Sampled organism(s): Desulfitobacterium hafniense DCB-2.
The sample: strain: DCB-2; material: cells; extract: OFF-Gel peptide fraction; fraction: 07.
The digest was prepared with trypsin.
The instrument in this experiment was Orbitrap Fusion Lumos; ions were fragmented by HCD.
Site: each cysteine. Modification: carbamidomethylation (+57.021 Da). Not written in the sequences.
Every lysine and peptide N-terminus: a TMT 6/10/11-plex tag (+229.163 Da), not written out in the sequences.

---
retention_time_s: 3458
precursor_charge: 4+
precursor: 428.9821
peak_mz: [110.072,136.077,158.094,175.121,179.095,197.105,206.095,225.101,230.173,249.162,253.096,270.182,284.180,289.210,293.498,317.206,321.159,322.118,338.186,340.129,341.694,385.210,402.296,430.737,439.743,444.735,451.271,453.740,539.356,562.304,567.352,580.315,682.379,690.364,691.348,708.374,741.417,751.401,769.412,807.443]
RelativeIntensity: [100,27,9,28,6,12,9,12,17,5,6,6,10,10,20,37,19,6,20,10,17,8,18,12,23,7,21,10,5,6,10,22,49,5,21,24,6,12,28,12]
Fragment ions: y1 +R = 175.121, y2 +Y = 338.186, y3 +L = 451.271, y4 +E = 580.315, y5 +Q = 708.374, y6 +V = 807.443, b1 +S = 317.206, b3 +LH = 567.352, b3 2+ = 284.180, b4 +D = 682.379, b4 2+ = 341.694, b5 +S = 769.412, b5 2+ = 385.210, b6 2+ +H = 453.740, y1-NH3 = 158.094, y2-NH3 = 321.159, y4-H2O = 562.304, y5-H2O = 690.364, y5-NH3 = 691.348, b5-H2O = 751.401, b6-H2O 2+ = 444.735, a1 = 289.210, a2 = 402.296, a3 = 539.356, a5 = 741.417, int. SH-CO = 197.105, int. SH = 225.101, int. HD = 253.096, int. HDS-H2O = 322.118, int. HDS = 340.129, imm H = 110.072, imm Y = 136.077, cleaved tag = 230.173
Top candidate: SLHDSHVQELYR
Reliability: almost certain
Monoisotopic mass: 1711.8845 Da
Precursor mass error: +8.6 ppm
Backbone bonds with an ion: 10 of 11
Protein match: Transcriptional regulator, ArsR family (Dhaf_0928, B8FYA4)
Location: 106-117
Specificity: one end was not made by the enzyme